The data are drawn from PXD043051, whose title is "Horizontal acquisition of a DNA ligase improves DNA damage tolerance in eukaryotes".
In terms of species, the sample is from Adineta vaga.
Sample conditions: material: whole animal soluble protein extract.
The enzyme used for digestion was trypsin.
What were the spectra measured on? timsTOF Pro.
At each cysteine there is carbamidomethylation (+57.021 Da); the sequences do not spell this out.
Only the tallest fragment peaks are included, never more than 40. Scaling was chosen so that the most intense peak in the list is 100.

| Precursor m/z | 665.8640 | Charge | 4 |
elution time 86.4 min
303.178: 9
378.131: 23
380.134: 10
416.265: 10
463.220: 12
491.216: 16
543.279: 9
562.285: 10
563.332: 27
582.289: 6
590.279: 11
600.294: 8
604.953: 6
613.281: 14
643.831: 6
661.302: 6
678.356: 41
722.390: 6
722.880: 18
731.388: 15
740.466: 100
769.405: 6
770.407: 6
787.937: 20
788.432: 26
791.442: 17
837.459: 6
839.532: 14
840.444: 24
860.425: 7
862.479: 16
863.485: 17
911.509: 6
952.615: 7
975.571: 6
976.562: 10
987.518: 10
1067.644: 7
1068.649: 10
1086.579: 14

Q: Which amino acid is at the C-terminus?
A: Arginine, R.

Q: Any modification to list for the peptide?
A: No, nothing to report.

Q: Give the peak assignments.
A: [(303.18, "y3"), (416.27, "y4"), (563.33, "y5"), (613.28, "internal PSLDEA"), (678.36, "y6"), (722.39, "y13-H2O²⁺"), (722.88, "y13-NH3²⁺"), (731.39, "y13²⁺"), (769.41, "b7"), (787.94, "y14²⁺"), (788.43, "y14²⁺ 13C"), (791.44, "y7"), (837.46, "y15²⁺"), (840.44, "b8"), (862.48, "y8"), (863.49, "y8 13C"), (975.57, "y9"), (987.52, "b9"), (1086.58, "b10")]

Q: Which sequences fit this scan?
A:
  VKPSLDEAFVIQDDKLALDFIGAR | almost certain

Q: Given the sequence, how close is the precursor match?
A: Taking 665.8628 as the calculated m/z, the error equals +1.8 ppm.

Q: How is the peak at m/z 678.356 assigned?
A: m/z 678.356 corresponds to y6, i.e. the last 6 residues (DFIGAR), charge 1+.

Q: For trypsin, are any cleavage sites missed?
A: Missed sites: 1, after K15.

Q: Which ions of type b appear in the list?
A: b7, b8, b9 and b10.